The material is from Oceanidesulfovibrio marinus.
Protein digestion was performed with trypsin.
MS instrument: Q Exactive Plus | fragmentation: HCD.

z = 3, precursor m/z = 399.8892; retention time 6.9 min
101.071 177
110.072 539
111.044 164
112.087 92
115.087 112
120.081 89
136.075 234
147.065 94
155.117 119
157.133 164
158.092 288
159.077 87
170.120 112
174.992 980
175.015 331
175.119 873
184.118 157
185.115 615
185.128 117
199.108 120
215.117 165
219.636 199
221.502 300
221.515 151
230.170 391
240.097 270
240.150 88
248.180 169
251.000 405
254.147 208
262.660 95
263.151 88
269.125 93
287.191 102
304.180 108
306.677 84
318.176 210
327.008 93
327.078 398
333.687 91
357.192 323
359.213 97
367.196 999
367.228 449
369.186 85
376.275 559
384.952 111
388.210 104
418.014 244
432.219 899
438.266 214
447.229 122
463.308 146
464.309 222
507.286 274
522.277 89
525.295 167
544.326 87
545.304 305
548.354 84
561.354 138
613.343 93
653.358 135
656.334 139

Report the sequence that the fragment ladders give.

Precursor at m/z 399.8892 and 3+, hence neutral mass 1196.646 Da.

In the y series, reading runs from the C-terminus and begins at water plus a proton (19.018):
y1 175.119: +156.101 = R
y? 432.219: +257.100 = a gap consistent with A + W, or C(+57.02) + P, or E + Q
y? 545.304: +113.085 = L/I
Subtract the last y ion from the whole peptide (MH+): 652.35 = an unresolved gap

Reading from the N-terminal end, the b series starts at a proton (1.007):
b1 367.228: +366.221 = H with the terminal +229.16
b2 438.266: +71.038 = A
b3 525.295: +87.029 = S
b4 653.358: +128.063 = Q

From these steps alone: (tmt)-HASQL(257.100 Da)R. L is written for L/I.

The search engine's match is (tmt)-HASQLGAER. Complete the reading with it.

GAE weighs 257.101, for the gap of 257.100.
Peptide mass: 1196.646 Da (calculated).

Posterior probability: 98%
Assignments: 175.119 = y1, 432.219 = y4, 545.304 = y5, 367.228 = b1, 184.118 = b1^2, 438.266 = b2, 219.636 = b2^2, 525.295 = b3, 263.151 = b3^2, 653.358 = b4, 158.092 = y1-NH3, 656.334 = y6-NH3, 507.286 = b3-H2O, 254.147 = b3-H2O^2, 318.176 = b4-H2O^2, 101.071 = Imm-Q, 110.072 = Imm-H, 112.087 = Imm-R-NH3, 230.170 = whole tag